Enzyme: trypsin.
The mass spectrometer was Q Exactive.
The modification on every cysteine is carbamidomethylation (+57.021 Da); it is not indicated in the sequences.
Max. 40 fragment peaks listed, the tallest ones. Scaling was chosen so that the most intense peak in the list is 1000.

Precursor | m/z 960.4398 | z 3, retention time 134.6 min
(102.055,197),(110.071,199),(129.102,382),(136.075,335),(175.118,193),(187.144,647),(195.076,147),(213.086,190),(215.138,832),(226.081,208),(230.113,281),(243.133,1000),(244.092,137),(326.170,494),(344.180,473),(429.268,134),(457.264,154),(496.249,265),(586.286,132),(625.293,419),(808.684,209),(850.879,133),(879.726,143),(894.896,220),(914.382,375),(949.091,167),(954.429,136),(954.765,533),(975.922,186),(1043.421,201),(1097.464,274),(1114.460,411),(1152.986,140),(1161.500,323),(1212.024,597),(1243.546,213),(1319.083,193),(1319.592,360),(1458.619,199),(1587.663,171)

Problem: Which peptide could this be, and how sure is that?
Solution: LETITQNEYSLETDKAESSDEGTYR
Est. probability: 99%

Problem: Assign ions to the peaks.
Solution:
mz,ion
243.133,b2
215.138,a2
1212.024,y21++
954.765,precursor-NH3+++
326.170,b3-H2O
344.180,b3
625.293,y5
1114.460,y10
914.382,y8
1319.592,y23++ 13C
136.075,immonium Y
1161.500,y20++
230.113,internal TQ
1097.464,y19++
496.249,y4
226.081,internal NE-H2O
1043.421,y9
1458.619,y13
102.055,immonium E
1319.083,y23++
175.118,y1
975.922,y17++
1587.663,y14
457.264,b4
879.726,y23+++
1152.986,y20-NH3++
244.092,internal NE
954.429,precursor-H2O+++
429.268,a4
850.879,y15++